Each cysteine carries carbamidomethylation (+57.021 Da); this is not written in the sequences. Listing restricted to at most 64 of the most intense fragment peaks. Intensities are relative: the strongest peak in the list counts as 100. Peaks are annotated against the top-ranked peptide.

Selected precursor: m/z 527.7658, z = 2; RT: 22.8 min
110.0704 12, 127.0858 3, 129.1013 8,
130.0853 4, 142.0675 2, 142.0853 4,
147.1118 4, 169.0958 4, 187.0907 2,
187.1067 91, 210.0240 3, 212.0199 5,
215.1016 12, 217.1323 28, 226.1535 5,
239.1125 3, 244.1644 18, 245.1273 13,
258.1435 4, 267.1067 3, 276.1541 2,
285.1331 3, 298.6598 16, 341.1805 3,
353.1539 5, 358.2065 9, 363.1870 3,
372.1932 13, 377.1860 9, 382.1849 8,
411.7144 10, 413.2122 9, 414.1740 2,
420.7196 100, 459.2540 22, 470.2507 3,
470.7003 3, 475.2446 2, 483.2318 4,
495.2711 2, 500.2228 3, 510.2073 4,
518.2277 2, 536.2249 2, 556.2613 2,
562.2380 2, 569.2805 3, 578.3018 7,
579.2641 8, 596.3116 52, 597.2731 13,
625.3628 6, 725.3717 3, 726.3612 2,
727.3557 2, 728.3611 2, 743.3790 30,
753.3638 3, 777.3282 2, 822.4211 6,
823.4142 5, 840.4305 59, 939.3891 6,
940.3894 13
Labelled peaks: 147.1118 -> y1 +K, 244.1644 -> y2 +P, 358.2065 -> y3 +N, 459.2540 -> y4 +T, 596.3116 -> y5 +H, 298.6598 -> y5++, 743.3790 -> y6 +F, 372.1932 -> y6++, 840.4305 -> y7 +P, 420.7196 -> y7++, 470.2507 -> y8++ +V, 215.1016 -> b2 +DV, 129.1013 -> y1-H2O, 130.0853 -> y1-NH3, 226.1535 -> y2-H2O, 341.1805 -> y3-NH3, 578.3018 -> y5-H2O, 725.3717 -> y6-H2O, 363.1870 -> y6-H2O++, 822.4211 -> y7-H2O, 411.7144 -> y7-H2O++, 187.1067 -> a2, 217.1323 -> int PF-CO, 239.1125 -> int HT, 245.1273 -> int PF, 285.1331 -> int FH, 353.1539 -> int HTN, 382.1849 -> int PFH, 483.2318 -> int PFHT, 500.2228 -> int FHTN, 597.2731 -> int PFHTN, 110.0704 -> imm H
Putative IDs:
#1 DVPFHTNPK (secure, 99%)
Mods: none; Intensity explained: 82%; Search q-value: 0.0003; From protein: alpha-L-fucosidase (Fjoh_2040, A5FIA5); Position in protein: 148-156; Precursor neutral mass: 1053.517 Da; Residues whose order the peaks leave open: none

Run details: The sample material stems from Flavobacterium johnsoniae UW101. Digestion was done with trypsin. The data come from Orbitrap Fusion Lumos.